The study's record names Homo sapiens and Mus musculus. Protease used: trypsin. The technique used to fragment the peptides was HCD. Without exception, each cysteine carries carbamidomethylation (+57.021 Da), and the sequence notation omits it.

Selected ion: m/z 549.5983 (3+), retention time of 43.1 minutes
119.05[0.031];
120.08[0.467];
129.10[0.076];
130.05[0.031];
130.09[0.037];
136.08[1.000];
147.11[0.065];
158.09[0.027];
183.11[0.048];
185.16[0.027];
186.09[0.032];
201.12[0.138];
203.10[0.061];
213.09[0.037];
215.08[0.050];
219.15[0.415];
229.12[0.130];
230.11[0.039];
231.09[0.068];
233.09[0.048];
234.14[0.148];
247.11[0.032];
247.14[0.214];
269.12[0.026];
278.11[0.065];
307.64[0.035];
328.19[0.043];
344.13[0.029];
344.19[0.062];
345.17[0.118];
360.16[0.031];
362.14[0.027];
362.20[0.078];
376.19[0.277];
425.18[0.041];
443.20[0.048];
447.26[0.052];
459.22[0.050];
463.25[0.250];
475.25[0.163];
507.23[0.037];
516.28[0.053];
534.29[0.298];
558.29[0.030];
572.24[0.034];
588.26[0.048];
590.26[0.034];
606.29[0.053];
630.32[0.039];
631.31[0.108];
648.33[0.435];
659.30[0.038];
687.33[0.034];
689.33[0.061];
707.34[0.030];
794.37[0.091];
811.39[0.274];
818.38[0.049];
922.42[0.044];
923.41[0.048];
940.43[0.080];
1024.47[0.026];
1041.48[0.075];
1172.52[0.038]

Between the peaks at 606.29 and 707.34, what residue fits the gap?
Spacing 101.05 -> threonine (T), residue mass 101.05.

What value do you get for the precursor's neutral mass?
It is 1645.773 Da, since (m/z − 1.00728) × 3 gives that value.

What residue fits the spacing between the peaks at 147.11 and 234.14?
The spacing of 87.03 matches serine (S), whose residue mass is 87.03.

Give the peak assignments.
147.11 = y1 +K; 234.14 = y2 +S; 362.20 = y3 +Q; 463.25 = y4 +T; 534.29 = y5 +A; 648.33 = y6 +N; 811.39 = y7 +Y; 940.43 = y8 +E; 1041.48 = y9 +T; 1172.52 = y10 +M; 247.14 = b2 +FV; 376.19 = b3 +E; 475.25 = b4 +V; 606.29 = b5 +M; 707.34 = b6 +T; 129.10 = y1-H2O; 130.09 = y1-NH3; 344.19 = y3-H2O; 345.17 = y3-NH3; 516.28 = y5-H2O; 630.32 = y6-H2O; 631.31 = y6-NH3; 794.37 = y7-NH3; 922.42 = y8-H2O; 923.41 = y8-NH3; 1024.47 = y9-NH3; 689.33 = b6-H2O; 818.38 = b7-H2O; 219.15 = a2; 447.26 = a4; 158.09 = internal NA-CO; 186.09 = internal NA; 201.12 = internal VE-CO; 215.08 = internal MT-H2O; 229.12 = internal VE; 230.11 = internal TQ; 233.09 = internal MT; 278.11 = internal YN; 328.19 = internal VEV; 360.16 = internal EVM; 459.22 = internal VEVM; 120.08 = immonium F; 136.08 = immonium Y

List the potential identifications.
* FVEVMTEYNATQSK, 0.90

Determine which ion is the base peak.
m/z 136.08 is identified as immonium Y, representing the immonium ion of tyrosine.

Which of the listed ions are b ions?
b2, b3, b4, b5 and b6.

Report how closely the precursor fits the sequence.
The computed m/z is 549.5959; the error is therefore +4.4 ppm.

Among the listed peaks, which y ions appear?
y1, y2, y3, y4, y5, y6, y7, y8, y9 and y10.